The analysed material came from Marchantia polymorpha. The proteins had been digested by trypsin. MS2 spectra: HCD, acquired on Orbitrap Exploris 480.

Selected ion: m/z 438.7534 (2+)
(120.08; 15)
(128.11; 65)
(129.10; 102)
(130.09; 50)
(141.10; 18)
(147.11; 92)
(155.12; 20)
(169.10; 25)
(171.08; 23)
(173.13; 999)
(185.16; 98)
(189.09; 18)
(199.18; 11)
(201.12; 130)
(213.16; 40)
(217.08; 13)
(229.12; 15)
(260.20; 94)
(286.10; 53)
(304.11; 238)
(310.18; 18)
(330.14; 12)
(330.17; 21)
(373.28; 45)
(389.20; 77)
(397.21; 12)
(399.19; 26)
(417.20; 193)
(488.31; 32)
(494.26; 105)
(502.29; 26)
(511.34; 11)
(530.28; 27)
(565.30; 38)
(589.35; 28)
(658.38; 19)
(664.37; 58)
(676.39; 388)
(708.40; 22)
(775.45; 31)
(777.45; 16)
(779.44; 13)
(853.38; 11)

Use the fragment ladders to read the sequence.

The precursor's neutral mass is 875.492 Da, given m/z 438.7534 and charge 2+.

Stepping through the y ions from the C-terminus, beginning from water plus a proton (19.018):
y1 147.11: +128.09 = K
y2 260.20: +113.09 = L/I
y3 373.28: +113.08 = L/I
y4 488.31: +115.03 = D
y5 589.35: +101.04 = T
y6 676.39: +87.04 = S
y7 775.45: +99.06 = V
Going from the last y ion to the whole peptide (MH+): 101.05 = T

b series (read from the N-terminus; start 1.007, a proton):
b2 201.12: +200.11 = a gap that fits L/I + S, or T + V (order open)
b4 389.20: +188.08 = a gap that fits G + M, or S + T (order open)

TVSTDLIK, calculated mass 875.496 Da, is the peptide that was matched. The ladders do not distinguish L from I.

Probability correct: 99%
What each peak is: 147.11 -> y1; 260.20 -> y2; 373.28 -> y3; 488.31 -> y4; 589.35 -> y5; 676.39 -> y6; 775.45 -> y7; 201.12 -> b2; 389.20 -> b4; 129.10 -> y1-H2O; 130.09 -> y1-NH3; 173.13 -> a2; 171.08 -> internal ST-H2O; 189.09 -> internal ST; 217.08 -> internal TD; 229.12 -> internal DL; 286.10 -> internal STD-H2O; 304.11 -> internal STD; 330.17 -> internal TDL; 417.20 -> internal STDL